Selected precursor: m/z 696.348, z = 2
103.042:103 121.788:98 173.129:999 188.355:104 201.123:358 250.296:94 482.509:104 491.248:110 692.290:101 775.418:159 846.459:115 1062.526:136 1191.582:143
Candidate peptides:
1. SLEDTASDVEVVK	good
Explained intensity: 73%
Bonds covered: 4 of 12
Protein: Uncharacterized protein (LOC112294119, A0A2K1J492)
Order not shown by the fragments: S1-L2, D4-T5, S7-K13
What each peak is: 173.129 [a(2)]; 201.123 [b(2)]; 775.418 [y(7)]; 1191.582 [y(11)]; 1062.526 [y(10)]; 846.459 [y(8)]

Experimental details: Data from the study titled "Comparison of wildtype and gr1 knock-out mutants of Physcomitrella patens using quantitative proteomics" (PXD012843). Species sampled: Physcomitrium patens. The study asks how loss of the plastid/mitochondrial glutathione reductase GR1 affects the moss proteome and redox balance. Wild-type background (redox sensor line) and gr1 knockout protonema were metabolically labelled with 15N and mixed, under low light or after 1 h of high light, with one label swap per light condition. Conditions of this sample: material: protonema; treatment: low light; mixed genotypes: wild type background (plastid roGFP2 sensor line) and gr1 knockout. The proteins had been digested by trypsin. Data were collected with HCD fragmentation on Q Exactive.